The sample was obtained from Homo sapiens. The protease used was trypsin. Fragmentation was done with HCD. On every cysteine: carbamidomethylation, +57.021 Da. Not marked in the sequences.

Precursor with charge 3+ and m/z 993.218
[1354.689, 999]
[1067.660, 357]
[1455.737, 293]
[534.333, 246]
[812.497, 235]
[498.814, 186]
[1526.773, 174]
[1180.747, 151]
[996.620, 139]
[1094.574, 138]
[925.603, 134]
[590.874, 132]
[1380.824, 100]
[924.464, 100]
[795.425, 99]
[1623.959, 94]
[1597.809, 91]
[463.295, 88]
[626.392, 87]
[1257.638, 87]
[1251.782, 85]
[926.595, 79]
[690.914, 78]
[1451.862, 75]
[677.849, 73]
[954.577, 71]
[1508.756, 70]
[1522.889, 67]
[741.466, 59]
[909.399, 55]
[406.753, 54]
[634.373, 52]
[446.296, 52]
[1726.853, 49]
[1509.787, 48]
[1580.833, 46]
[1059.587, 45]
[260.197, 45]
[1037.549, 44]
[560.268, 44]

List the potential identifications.
1) VRTISALAIAALAEAATPYGIESFDSVLK - 99%

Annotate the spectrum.
ion	m/z
y2	260.197
y4	446.296
y7	795.425
y8	924.464
y9	1037.549
y10	1094.574
y11	1257.638
y12	1354.689
y12++	677.849
y13	1455.737
y14	1526.773
y15	1597.809
y16	1726.853
b7	741.466
b8	812.497
b8++	406.753
b9++	463.295
b10	996.620
b10++	498.814
b11	1067.660
b11++	534.333
b12	1180.747
b12++	590.874
b13	1251.782
b13++	626.392
b14	1380.824
b14++	690.914
b15	1451.862
b16	1522.889
y14-H2O	1508.756
int(PYGIE)	560.268